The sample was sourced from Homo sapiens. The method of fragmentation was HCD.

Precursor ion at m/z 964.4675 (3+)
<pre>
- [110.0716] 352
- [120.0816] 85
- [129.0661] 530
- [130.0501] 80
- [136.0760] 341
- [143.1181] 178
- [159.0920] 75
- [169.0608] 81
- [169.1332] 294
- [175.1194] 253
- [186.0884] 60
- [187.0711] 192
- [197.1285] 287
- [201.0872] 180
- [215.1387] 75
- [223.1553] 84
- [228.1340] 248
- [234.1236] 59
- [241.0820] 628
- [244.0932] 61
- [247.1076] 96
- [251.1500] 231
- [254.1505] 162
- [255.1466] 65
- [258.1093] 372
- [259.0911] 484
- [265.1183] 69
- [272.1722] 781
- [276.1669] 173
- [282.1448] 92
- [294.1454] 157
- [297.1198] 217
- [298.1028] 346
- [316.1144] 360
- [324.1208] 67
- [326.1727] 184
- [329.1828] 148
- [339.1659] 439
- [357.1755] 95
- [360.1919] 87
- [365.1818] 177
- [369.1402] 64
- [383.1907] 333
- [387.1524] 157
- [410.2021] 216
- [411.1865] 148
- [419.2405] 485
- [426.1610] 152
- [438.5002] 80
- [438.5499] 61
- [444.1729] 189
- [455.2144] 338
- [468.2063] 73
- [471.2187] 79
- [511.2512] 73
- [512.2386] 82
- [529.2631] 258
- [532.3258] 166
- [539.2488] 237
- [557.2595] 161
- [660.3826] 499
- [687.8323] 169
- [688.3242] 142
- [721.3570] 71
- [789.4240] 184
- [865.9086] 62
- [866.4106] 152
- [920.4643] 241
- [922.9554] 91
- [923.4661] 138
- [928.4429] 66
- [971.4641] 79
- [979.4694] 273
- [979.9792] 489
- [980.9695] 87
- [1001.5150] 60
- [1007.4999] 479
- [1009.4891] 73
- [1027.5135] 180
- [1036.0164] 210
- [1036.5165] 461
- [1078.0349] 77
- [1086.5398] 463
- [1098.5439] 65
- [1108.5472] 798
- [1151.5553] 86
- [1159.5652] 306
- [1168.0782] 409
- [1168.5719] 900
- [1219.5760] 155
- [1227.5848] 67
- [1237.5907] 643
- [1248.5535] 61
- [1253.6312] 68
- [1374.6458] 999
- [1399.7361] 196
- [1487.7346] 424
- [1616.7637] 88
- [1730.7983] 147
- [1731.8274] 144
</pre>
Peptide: GAEEGIYTLNLNELHETSMEQLFPR
Conf.: 0.99
Modifications: none
Monoisotopic mass: 2890.3807 Da
From protein: Mitogen-activated protein kinase kinase kinase kinase 3 (MAP4K3, Q8IVH8)
Position in protein: 578-602
Assigned peaks: 110.0716 (immonium H); 120.0816 (immonium F); 129.0661 (b2); 136.0760 (immonium Y); 169.0608 (int. EG-H2O); 175.1194 (y1); 187.0711 (int. EG); 197.1285 (int. TL-H2O); 201.0872 (int. AE); 215.1387 (int. TL); 223.1553 (int. LH-CO); 228.1340 (int. LN); 241.0820 (int. EE-H2O); 244.0932 (int. NE); 247.1076 (int. YT-H2O); 251.1500 (int. LH); 255.1466 (y2-NH3); 258.1093 (b3); 259.0911 (int. EE); 265.1183 (int. YT); 272.1722 (y2); 298.1028 (int. EEG-H2O); 316.1144 (int. EEG); 329.1828 (int. TLN); 339.1659 (int. LNE-H2O); 357.1755 (int. LNE); 369.1402 (b4-H2O); 387.1524 (b4); 419.2405 (y3); 426.1610 (b5-H2O); 444.1729 (b5); 471.2187 (int. NLNE); 529.2631 (a6); 532.3258 (y4); 539.2488 (b6-H2O); 557.2595 (b6); 660.3826 (y5); 687.8323 (y11^2); 789.4240 (y6); 865.9086 (y14^2); 920.4643 (y7); 979.4694 (y16^2); 979.9792 (y16^2 iso1); 1007.4999 (y8); 1027.5135 (y17-NH3^2); 1036.0164 (y17^2); 1036.5165 (y17^2 iso1); 1078.0349 (y18-NH3^2); 1086.5398 (y18^2); 1108.5472 (y9); 1159.5652 (y19-NH3^2); 1168.0782 (y19^2); 1168.5719 (y19^2 iso1); 1219.5760 (y10-H2O); 1237.5907 (y10); 1374.6458 (y11); 1487.7346 (y12); 1616.7637 (y13); 1730.7983 (y14)